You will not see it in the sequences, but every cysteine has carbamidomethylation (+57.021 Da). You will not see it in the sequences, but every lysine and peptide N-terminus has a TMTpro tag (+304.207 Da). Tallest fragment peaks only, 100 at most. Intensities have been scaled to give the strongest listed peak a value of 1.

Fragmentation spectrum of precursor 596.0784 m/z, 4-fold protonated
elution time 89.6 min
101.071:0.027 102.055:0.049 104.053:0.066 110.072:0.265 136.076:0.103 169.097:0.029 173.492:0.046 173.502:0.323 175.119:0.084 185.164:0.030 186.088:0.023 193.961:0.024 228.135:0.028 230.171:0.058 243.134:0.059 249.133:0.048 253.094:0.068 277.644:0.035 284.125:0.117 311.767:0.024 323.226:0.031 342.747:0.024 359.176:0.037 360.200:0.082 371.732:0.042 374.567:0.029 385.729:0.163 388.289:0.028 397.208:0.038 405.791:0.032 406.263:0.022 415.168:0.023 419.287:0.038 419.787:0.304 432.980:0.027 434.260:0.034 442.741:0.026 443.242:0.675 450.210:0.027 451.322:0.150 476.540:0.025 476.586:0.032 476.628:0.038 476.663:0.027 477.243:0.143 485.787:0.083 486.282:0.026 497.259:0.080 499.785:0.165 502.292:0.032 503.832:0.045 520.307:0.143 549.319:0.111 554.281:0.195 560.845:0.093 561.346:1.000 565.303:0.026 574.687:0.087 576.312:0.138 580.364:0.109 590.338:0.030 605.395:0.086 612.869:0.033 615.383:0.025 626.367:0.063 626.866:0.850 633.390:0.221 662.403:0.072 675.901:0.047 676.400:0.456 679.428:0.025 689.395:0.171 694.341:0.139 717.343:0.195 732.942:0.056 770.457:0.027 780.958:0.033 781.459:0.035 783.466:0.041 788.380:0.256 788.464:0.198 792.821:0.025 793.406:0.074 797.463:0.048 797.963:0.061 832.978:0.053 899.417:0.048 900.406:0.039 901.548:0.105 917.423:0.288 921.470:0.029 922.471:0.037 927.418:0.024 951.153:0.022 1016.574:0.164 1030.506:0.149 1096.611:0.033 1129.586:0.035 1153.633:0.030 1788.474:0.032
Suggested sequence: TKPADMVIEAYGHGQR
Conf.: 99%
Next best: none
Elemental formula: C92[13C]14H171N25[15N]4O30S; Calculated mass: 2380.2818 Da; Mass error: +1.1 ppm; Bonds covered: 13 of 15; Source protein: Pyridoxal phosphate homeostasis protein (Plpbp, Q9Z2Y8); Organism: Mus musculus; Neutral mass: 2380.284 Da; Order not fixed by the main ion series: P3-A4, G14-Q15
Assignments: b5^2 = 561.346 | b6^2 = 626.866 | b7^2 = 676.400 | b2^2 = 419.787 | y8 = 917.423 | imm H = 110.072 | y7 = 788.380 | b9-H2O^2 = 788.464 | y5 = 554.281 | y6 = 717.343 | y9 = 1030.506 | int PAD = 284.125 | imm Y = 136.076 | y1 = 175.119 | y3 = 360.200 | y4 = 497.259 | imm M = 104.053 | b9^2 iso1 = 797.963 | int IE = 243.134 | b8^2 = 732.942 | b10^2 = 832.978 | imm E = 102.055 | y4^2 = 249.133 | y8-H2O = 899.417 | b9^2 = 797.463 | b4^2 = 503.832 | y8-NH3 = 900.406 | y6^2 = 359.176 | y5^2 = 277.644 | y10 = 1129.586 | int PA = 169.097 | imm Q = 101.071 | y8-H2O^2 = 450.210 | int GQ = 186.088 | int PADM = 415.168 | b1 = 406.263
Apparently also in the isolation window: SQIHDIVLVGGSTR (3+, m/z 596.01): y5 = 477.243 | b2 = 520.307 | y6 = 576.312 | b3 = 633.390 | y7 = 689.395 | y9 = 901.548 | y10 = 1016.574 | y11 = 1153.633

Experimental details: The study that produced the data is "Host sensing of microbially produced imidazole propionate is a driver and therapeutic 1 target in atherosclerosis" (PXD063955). Sample species: Mus musculus. Proteins were digested with trypsin. Instrument: Orbitrap Fusion, HCD.